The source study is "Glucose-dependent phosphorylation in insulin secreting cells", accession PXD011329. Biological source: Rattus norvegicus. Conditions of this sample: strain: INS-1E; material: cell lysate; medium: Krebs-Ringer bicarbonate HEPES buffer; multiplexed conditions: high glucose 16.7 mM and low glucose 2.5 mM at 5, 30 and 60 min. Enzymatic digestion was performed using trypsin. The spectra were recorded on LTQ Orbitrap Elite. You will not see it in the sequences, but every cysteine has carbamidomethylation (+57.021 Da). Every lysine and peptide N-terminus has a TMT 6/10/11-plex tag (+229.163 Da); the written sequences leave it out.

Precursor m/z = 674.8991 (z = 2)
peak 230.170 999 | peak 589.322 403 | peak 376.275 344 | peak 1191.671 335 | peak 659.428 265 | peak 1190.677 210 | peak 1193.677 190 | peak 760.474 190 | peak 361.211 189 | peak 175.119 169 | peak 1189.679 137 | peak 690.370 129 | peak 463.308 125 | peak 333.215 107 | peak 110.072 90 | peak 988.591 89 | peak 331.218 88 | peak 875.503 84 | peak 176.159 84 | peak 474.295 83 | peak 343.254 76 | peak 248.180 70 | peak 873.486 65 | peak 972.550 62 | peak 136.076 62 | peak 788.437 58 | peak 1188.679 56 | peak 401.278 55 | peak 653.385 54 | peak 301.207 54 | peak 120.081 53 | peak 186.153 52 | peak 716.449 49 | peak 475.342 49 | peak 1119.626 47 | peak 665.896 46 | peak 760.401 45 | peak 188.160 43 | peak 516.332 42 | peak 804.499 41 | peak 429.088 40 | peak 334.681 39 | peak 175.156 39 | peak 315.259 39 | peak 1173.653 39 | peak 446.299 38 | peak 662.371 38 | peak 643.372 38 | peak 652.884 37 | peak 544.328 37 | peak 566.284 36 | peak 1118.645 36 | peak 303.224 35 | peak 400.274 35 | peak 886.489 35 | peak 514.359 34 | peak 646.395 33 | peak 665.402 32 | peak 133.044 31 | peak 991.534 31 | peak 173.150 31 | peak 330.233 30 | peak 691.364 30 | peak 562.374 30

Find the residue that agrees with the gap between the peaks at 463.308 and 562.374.
That is a gap of 99.066, so it matches valine (V) (residue mass 99.068).

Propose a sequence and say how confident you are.
MLDTPVSK - 0.99

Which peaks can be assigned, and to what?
{"230.170": "whole tag", "333.215": "a1", "361.211": "b1", "376.275": "y1", "446.299": "a2", "463.308": "y2", "474.295": "b2", "562.374": "y3", "589.322": "b3", "659.428": "y4", "662.371": "a4", "665.896": "precursor-18^2", "690.370": "b4", "760.474": "y5", "875.503": "y6", "886.489": "b6", "988.591": "y7"}

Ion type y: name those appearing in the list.
y1, y2, y3, y4, y5, y6 and y7.

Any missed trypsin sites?
No missed cleavages.